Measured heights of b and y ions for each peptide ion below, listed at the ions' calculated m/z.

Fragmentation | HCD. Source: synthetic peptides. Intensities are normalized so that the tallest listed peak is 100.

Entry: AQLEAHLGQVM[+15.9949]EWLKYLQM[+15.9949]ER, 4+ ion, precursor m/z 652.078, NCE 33
175.119 22 y1
200.103 100 b2
313.187 13 b3
492.253 18 y7^2
548.795 13 y8^2
579.255 16 y4
676.352 7 b17^3
692.340 26 y5
698.348 23 y16^3
722.027 21 y17^3
765.042 10 y18^3
779.873 20 y11^2
802.736 72 y19^3
829.407 13 y12^2
855.403 50 y6
921.948 40 y14^2
948.490 9 b9
978.490 25 y15^2
983.498 27 y7
1047.019 9 y16^2

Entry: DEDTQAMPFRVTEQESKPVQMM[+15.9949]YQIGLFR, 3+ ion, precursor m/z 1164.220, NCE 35
175.119 69 y1
245.077 100 b2
322.187 32 y2
360.104 60 b3
461.151 59 b4
492.293 49 y4
589.210 18 b5
605.377 40 y5
660.247 56 b6
733.436 19 y6
896.499 53 y7
1043.534 18 y8
1174.575 17 y9
1191.510 13 b10
1498.755 21 y12
1520.669 12 b13
1777.770 12 b15
1970.983 12 y16

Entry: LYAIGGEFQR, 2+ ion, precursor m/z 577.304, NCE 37
175.119 16 y1
277.155 73 b2
303.178 4 y2
348.192 24 b3
403.711 1 y7^2
450.246 14 y3
579.289 3 y4
636.310 15 y5
693.331 100 y6
806.416 45 y7
877.453 82 y8
1040.516 11 y9

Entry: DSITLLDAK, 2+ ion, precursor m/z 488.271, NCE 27
147.113 4 y1
203.066 11 b2
218.150 12 y2
316.150 3 b3
330.700 1 y6^2
333.177 8 y3
387.242 3 y7^2
417.198 4 b4
446.261 14 y4
530.282 1 b5
559.345 21 y5
643.366 1 b6
660.393 100 y6
773.477 18 y7
860.509 2 y8

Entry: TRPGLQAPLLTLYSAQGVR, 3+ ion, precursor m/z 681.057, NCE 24
175.119 9 y1
258.156 7 b2
274.187 3 y2
327.190 3 b6^2
331.209 13 y3
362.709 9 b7^2
390.704 7 y7^2
411.235 17 b8^2
412.230 1 b4
447.246 3 y8^2
459.267 14 y4
467.777 16 b9^2
497.769 4 y9^2
524.319 24 b10^2
525.314 5 b5
530.305 22 y5
554.311 2 y10^2
574.843 41 b11^2
610.854 1 y11^2
617.337 57 y6
631.385 18 b12^2
653.373 8 b6
659.380 7 y12^2
694.898 1 y13^2
712.917 11 b13^2
724.410 25 b7
780.400 100 y7
791.951 1 b15^2
855.981 2 b16^2
884.491 2 b17^2
892.507 1 y17^2
893.484 24 y8
934.025 1 b18^2
934.547 21 b9
994.532 29 y9
1047.631 13 b10
1107.616 6 y10
1148.679 8 b11
1220.700 1 y11
1261.763 6 b12
1317.753 2 y12

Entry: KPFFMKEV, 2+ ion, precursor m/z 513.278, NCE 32
118.086 29 y1
226.155 36 b2
373.223 20 b3
375.224 48 y3
449.231 30 y7^2
454.739 35 b7^2
506.264 23 y4
520.292 27 b4
651.332 100 b5
653.333 27 y5
779.427 45 b6
800.401 29 y6
897.454 57 y7
908.470 13 b7

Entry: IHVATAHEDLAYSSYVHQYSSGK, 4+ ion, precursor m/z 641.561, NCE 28
147.113 42 y1
204.134 10 y2
251.150 100 b2
291.166 6 y3
350.219 23 b3
365.703 16 b7^2
378.198 10 y4
403.693 34 y7^2
430.225 8 b8^2
453.227 6 y8^2
487.738 30 b9^2
541.262 24 y5
544.280 21 b10^2
578.275 15 y10^2
579.799 17 b11^2
593.341 7 b6
621.791 20 y11^2
632.308 36 b17^3
657.634 10 y17^3
661.330 9 b12^2
669.320 22 y6
703.323 25 y12^2
704.846 7 b13^2
714.996 10 y19^3
738.675 29 y20^3
738.841 18 y13^2
748.362 12 b14^2
771.698 61 y21^3
806.377 43 b22^3
806.379 43 y7
905.448 20 y8
917.418 13 y16^2
1155.543 9 y10
1158.590 6 b11
1242.575 8 y11

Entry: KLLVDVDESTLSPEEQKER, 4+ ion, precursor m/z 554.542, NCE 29
175.119 5 y1
242.186 4 b2
280.661 2 y4^2
304.162 2 y2
334.721 2 b6^2
345.182 1 y5^2
355.270 10 b3
392.234 3 b7^2
406.210 2 y10^3
409.704 2 y6^2
432.257 4 y3
454.339 17 b4
456.755 2 b8^2
458.230 84 y7^2
501.746 100 y8^2
558.288 45 y9^2
560.315 5 y4
569.366 47 b5
608.812 35 y10^2
652.328 48 y11^2
668.434 21 b6
689.358 7 y5
716.849 14 y12^2
774.363 13 y13^2
783.461 33 b7
818.400 6 y6
881.411 1 y15^2
912.504 13 b8
915.453 27 y7
999.536 3 b9
1002.485 13 y8
1100.583 3 b10
1115.569 2 y9

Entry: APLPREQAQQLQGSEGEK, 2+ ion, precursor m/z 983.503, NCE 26
169.097 3 b2
282.181 4 b3
333.177 39 y3
462.219 10 y4
535.335 3 b5
549.251 5 y5
606.273 37 y6
664.378 4 b6
680.870 3 b12^2
734.332 18 y7
792.436 6 b7
817.418 9 b15^2
842.916 62 y15^2
845.929 8 b16^2
847.416 5 y8
863.473 4 b8
899.458 23 y16^2
910.450 58 b17^2
947.984 12 y17^2
975.474 100 y9
991.532 17 b9
1103.533 5 y10
1119.591 12 b10
1174.570 9 y11
1232.675 24 b11
1360.733 24 b12
1417.755 4 b13
1633.829 16 b15

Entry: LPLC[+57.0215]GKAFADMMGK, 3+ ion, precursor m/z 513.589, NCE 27
147.113 5 y1
204.134 8 y2
211.144 13 b2
324.228 2 b3
335.175 4 y3
370.710 1 b7^2
400.177 2 y7^2
435.696 1 y8^2
444.244 1 b8^2
466.215 10 y4
479.763 1 b9^2
484.259 2 b4
499.744 1 y9^2
528.254 6 y10^2
537.276 2 b10^2
541.280 1 b5
581.242 8 y5
602.796 3 b11^2
608.270 41 y11^2
652.279 12 y6
664.812 52 y12^2
668.317 1 b12^2
669.375 5 b6
713.338 100 y13^2
740.412 2 b7
799.348 8 y7
870.385 7 y8
998.480 1 y9
1055.501 4 y10
1215.532 2 y11

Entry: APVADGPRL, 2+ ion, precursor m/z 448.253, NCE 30
132.102 1 y1
169.097 44 b2
268.166 18 b3
288.203 1 y2
314.674 1 y6^2
339.203 6 b4
364.208 1 y7^2
382.706 1 b8^2
385.256 3 y3
412.735 92 y8^2
442.277 61 y4
454.230 3 b5
511.251 1 b6
557.304 29 y5
628.341 100 y6
727.410 62 y7
824.462 7 y8

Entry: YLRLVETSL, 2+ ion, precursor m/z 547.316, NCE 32
132.102 60 y1
219.134 91 y2
277.155 3 b2
320.182 8 y3
387.729 5 b6^2
409.243 9 y7^2
433.256 18 b3
438.253 2 b7^2
449.224 2 y4
546.340 12 b4
645.408 46 b5
774.451 100 b6
817.478 18 y7
875.499 55 b7
930.562 5 y8
962.531 40 b8